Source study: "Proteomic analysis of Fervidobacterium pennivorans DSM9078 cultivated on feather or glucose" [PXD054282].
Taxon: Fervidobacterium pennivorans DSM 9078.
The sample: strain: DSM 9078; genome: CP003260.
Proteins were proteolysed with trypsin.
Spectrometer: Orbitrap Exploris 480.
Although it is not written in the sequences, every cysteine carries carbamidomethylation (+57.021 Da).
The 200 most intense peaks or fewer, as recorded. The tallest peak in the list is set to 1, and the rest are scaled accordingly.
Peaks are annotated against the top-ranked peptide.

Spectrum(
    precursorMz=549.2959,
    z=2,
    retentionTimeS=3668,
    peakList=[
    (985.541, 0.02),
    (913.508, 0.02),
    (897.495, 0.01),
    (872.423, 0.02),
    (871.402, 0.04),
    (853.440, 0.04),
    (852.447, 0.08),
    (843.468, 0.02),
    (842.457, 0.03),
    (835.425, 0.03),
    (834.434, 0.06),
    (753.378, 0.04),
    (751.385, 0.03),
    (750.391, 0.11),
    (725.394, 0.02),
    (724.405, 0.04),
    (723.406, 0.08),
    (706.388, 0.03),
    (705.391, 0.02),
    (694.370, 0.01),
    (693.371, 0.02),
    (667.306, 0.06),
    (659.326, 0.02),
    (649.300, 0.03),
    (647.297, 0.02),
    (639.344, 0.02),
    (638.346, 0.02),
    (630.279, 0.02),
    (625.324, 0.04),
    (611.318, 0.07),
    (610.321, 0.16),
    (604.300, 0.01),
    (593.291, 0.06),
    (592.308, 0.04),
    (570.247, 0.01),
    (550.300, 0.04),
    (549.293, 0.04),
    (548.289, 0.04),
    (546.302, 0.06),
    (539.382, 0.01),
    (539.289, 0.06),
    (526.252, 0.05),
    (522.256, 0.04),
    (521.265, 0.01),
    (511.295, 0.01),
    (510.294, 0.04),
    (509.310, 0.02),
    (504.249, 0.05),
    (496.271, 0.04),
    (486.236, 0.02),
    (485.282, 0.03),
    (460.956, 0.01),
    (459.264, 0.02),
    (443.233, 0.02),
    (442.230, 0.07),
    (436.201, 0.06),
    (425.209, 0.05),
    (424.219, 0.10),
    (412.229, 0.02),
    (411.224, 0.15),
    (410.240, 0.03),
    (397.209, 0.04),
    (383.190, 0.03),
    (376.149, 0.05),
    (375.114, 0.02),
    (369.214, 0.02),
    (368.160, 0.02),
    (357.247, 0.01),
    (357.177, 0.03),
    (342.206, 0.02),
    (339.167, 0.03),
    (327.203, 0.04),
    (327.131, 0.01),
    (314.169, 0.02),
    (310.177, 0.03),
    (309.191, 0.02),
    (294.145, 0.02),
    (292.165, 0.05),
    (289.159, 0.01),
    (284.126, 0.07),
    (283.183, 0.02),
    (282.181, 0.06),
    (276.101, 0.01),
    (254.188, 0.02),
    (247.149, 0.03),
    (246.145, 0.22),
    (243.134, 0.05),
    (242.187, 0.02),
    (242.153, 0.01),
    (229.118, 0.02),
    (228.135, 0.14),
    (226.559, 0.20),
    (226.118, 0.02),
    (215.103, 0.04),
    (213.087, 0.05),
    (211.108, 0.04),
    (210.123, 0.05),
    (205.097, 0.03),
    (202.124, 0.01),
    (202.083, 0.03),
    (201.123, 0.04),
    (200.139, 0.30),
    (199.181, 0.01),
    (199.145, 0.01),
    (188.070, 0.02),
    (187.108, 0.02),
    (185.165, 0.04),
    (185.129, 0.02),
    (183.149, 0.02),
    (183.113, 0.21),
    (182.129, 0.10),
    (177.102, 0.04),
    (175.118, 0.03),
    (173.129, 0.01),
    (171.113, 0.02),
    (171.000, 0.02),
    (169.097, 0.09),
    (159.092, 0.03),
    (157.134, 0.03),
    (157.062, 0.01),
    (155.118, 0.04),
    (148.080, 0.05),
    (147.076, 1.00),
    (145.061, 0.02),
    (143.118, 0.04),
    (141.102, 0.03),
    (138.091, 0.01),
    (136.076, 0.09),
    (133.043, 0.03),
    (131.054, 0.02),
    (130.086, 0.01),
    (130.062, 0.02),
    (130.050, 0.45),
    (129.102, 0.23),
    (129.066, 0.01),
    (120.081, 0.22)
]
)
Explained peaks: 147.08 = y1, 130.05 = y1-NH3, 200.14 = a2, 246.15 = y2, 610.32 = b6, 411.22 = internal-VVDP, 228.14 = b2, 424.22 = b4-H2O, 169.10 = internal-PA, 852.45 = b8, 723.41 = b7, 442.23 = b4, 284.13 = internal-DPA, 834.43 = b8-H2O, 593.29 = b6-NH3, 282.18 = internal-PAI, 539.29 = b5, 243.13 = internal-IE, 213.09 = internal-DP, 148.08 = y1 isotope, 210.12 = b2-H2O, 549.29 = p^2+, 724.41 = b7 isotope, 592.31 = b6-H2O, 522.26 = b5-NH3, 215.10 = internal-VD, 397.21 = internal-DPAI, 510.29 = internal-PAIEV, 211.11 = b2-NH3, 753.38 = y7-H2O, 327.20 = b3, 157.13 = internal-AI-CO, 247.15 = y2 isotope, 383.19 = internal-VDPA, 141.10 = internal-PA-CO, 835.43 = b8-NH3, 357.18 = y3-H2O, 310.18 = b3-NH3, 229.12 = y2-NH3, 185.13 = internal-AI, 443.23 = b4 isotope, 131.05 = y1-NH3 isotope, 309.19 = b3-H2O, 314.17 = internal-VVD, 638.35 = y6-H2O, 412.23 = internal-VVDP isotope, 705.39 = b7-H2O, 283.18 = internal-PAI isotope, 187.11 = internal-VD-CO, 129.07 = y1-H2O, 511.30 = internal-PAIEV isotope, 199.15 = internal-VV
Matches: {"QVVDPAIEVQ": "secure, 99%"}
Monoisotopic mass: 1096.5764 Da | Share of listed intensity explained: 57% | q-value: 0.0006 | Source protein: ABC-type dipeptide transport system, periplasmic component (Ferpe_0761, H9UBI5) | Position in protein: 178-187 | Taxon: Fervidobacterium pennivorans | Observed mass: 1096.577 Da | Cleavage: one end was not made by the enzyme